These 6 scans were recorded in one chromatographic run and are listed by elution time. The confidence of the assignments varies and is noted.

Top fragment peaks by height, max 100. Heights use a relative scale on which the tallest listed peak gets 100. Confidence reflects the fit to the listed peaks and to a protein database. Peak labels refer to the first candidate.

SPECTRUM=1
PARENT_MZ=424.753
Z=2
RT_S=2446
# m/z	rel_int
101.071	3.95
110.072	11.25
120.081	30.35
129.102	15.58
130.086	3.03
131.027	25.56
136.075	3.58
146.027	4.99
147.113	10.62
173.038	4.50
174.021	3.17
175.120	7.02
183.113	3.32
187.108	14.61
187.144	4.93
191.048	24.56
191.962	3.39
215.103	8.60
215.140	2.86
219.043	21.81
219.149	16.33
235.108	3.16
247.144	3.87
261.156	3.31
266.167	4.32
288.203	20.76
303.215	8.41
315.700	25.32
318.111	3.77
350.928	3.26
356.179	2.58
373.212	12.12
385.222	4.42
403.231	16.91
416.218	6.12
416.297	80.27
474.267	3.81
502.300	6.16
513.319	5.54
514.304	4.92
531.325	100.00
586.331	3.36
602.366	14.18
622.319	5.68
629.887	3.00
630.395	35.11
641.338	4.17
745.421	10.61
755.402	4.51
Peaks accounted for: 147.11: y1 +K, 303.22: y2 +R, 416.30: y3 +L, 531.33: y4 +D, 266.17: y4²⁺, 602.37: y5 +A, 247.14: b2 +FV, 129.10: y1-H2O, 130.09: y1-NH3, 513.32: y4-H2O, 514.30: y4-NH3, 219.15: a2, 385.22: internal DLR, 120.08: imm(F)
Matches: {"FVADLRK": 0.85}
Calculated monoisotopic mass: 847.4916 Da | Stretches of unproven order: F1-V2

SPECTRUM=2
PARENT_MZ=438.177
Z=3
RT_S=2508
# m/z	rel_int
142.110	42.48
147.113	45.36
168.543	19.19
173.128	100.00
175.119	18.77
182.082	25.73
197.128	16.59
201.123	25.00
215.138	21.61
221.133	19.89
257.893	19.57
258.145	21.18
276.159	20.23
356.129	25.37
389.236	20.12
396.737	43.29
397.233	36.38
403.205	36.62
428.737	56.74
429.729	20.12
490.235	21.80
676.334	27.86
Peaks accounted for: none
Matches: unknown

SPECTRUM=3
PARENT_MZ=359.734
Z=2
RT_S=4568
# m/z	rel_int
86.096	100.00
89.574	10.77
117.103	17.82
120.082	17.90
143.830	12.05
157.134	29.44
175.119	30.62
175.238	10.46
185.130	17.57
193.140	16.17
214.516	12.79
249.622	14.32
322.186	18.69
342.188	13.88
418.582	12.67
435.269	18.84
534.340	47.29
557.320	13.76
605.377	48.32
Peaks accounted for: none
Matches: no reliable match

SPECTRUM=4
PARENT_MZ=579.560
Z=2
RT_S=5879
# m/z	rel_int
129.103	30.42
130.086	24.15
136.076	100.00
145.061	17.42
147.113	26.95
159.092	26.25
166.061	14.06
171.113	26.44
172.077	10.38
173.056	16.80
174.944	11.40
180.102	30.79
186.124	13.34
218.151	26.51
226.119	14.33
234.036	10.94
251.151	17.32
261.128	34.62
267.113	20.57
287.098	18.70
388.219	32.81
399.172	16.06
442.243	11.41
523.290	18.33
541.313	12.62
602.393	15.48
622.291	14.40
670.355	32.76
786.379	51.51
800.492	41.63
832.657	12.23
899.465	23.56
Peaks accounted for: none
Matches: unassigned

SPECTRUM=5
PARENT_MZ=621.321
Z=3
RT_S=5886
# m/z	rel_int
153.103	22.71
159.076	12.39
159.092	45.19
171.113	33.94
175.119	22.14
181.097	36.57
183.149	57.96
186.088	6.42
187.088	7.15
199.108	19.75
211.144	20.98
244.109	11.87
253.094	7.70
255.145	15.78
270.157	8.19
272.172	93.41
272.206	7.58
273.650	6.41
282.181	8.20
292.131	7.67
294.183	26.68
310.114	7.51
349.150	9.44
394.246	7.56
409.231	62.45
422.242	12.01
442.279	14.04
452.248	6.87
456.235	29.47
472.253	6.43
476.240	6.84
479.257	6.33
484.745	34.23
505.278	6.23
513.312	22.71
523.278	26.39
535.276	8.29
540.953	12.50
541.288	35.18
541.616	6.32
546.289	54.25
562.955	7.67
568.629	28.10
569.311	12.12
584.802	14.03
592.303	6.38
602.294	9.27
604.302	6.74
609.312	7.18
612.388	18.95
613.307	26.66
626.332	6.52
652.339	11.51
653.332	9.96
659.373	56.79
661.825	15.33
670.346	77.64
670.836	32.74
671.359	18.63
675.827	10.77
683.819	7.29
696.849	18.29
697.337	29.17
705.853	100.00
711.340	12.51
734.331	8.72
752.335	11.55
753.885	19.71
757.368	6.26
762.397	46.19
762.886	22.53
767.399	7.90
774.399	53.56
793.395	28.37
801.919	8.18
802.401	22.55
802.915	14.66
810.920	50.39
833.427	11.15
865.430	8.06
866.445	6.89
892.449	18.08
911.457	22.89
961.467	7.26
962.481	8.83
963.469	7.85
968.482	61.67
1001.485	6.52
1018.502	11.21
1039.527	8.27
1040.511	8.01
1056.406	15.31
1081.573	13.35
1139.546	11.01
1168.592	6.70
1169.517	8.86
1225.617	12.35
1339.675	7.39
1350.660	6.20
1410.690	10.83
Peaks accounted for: none
Matches: no confident match

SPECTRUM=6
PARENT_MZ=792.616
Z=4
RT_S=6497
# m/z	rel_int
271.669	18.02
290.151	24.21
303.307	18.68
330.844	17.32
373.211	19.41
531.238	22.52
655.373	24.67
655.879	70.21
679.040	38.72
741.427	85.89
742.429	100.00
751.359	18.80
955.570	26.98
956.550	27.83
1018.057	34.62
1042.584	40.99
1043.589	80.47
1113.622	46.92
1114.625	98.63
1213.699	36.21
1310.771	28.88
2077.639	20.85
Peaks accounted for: none
Matches: unknown

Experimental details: The sample material stems from Mus musculus. Digestion of the proteins employed trypsin. For these measurements the instrument was Orbitrap Exploris 480 and fragmentation was done by HCD.